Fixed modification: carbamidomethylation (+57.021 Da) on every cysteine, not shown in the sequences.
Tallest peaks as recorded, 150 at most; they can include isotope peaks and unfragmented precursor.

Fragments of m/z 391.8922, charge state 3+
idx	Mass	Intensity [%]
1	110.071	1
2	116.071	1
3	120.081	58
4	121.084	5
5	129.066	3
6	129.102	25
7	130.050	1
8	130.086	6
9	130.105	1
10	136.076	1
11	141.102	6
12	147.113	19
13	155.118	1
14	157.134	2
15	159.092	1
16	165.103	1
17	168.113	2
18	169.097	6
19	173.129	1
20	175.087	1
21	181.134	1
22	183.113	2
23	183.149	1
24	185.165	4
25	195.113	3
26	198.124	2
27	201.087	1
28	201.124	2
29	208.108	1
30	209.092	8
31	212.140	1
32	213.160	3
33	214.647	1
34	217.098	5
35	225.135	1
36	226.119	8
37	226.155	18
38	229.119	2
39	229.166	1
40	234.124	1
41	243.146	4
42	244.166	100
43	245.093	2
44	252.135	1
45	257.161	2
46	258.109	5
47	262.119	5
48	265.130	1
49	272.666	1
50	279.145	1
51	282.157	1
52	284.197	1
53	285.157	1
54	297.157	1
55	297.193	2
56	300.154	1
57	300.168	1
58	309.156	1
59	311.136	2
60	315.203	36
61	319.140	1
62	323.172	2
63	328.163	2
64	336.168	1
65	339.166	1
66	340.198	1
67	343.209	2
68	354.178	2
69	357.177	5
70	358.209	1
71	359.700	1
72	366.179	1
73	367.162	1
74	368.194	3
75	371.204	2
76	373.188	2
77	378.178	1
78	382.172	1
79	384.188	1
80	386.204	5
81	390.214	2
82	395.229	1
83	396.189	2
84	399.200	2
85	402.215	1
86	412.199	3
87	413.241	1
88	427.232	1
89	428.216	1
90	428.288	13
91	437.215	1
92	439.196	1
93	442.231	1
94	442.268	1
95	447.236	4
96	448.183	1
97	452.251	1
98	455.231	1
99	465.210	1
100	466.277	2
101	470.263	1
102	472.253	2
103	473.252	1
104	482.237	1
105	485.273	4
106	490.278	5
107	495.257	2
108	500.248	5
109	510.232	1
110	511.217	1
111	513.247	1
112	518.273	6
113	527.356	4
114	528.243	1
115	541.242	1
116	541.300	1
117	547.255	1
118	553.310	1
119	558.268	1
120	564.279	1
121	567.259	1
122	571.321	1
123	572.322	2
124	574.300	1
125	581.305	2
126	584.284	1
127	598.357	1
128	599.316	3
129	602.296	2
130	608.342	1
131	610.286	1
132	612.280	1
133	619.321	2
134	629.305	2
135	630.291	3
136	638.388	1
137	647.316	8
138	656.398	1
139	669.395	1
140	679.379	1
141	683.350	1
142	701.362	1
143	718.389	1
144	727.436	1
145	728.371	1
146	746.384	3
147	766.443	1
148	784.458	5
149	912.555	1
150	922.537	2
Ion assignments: 147.113 = y1 +K, 244.166 = y2 +P, 315.203 = y3 +A, 428.288 = y4 +I, 214.647 = y4^2+, 527.356 = y5 +V, 656.398 = y6 +E, 727.436 = y7 +A, 784.458 = y8 +G, 912.555 = y9 +K, 262.119 = b2 +FN, 390.214 = b3 +K, 447.236 = b4 +G, 518.273 = b5 +A, 647.316 = b6 +E, 746.384 = b7 +V, 129.102 = y1-18, 130.086 = y1-17, 226.155 = y2-18, 297.193 = y3-18, 638.388 = y6-18, 766.443 = y8-18, 245.093 = b2-17, 373.188 = b3-17, 629.305 = b6-18, 630.291 = b6-17, 728.371 = b7-18, 234.124 = a2, 490.278 = a5, 619.321 = a6, 718.389 = a7, 129.066 = internal-GA, 141.102 = internal-AP-28, 169.097 = internal-AP, 185.165 = internal-VI-28, 201.087 = internal-AE, 201.124 = internal-EV-28, 213.160 = internal-VI, 229.119 = internal-EV, 243.146 = internal-NK, 257.161 = internal-KGA, 258.109 = internal-GAE, 284.197 = internal-VIA, 300.154 = internal-AEV, 300.168 = internal-NKG, 357.177 = internal-GAEV, 371.204 = internal-NKGA, 386.204 = internal-KGAE, 413.241 = internal-AEVI, 120.081 = immonium F, 121.084 = immonium F isotope, 130.105 = y1-18 isotope
Peptide matches:
  FNKGAEVIAPK | confident
PTMs: none; Molecular formula: C54H88N14O15; Theoretical neutral mass: 1172.6554 Da; Cleavages seen: 9 of 10; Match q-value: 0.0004; Organism: Caenorhabditis elegans; Observed mass: 1172.655 Da; Termini: one end was not made by the enzyme; Residues the ladder does not order: F1-N2

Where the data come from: The biological source of the sample is Caenorhabditis elegans. Sample details: strain: syp-4::ha(ie29); gfp::cosa-1(meIs8); genotype: HA-tagged SYP-4, GFP-tagged COSA-1; material: meiotic nuclei from germline; time: young adult (48 hours after L1); medium: peptone-enriched nematode growth medium with E. coli OP50; treatment: bait: anti-HA antibody (SYP-4::HA); extract: anti-HA immunoprecipitation, in-gel digestion. Protease for the digest: chymotrypsin.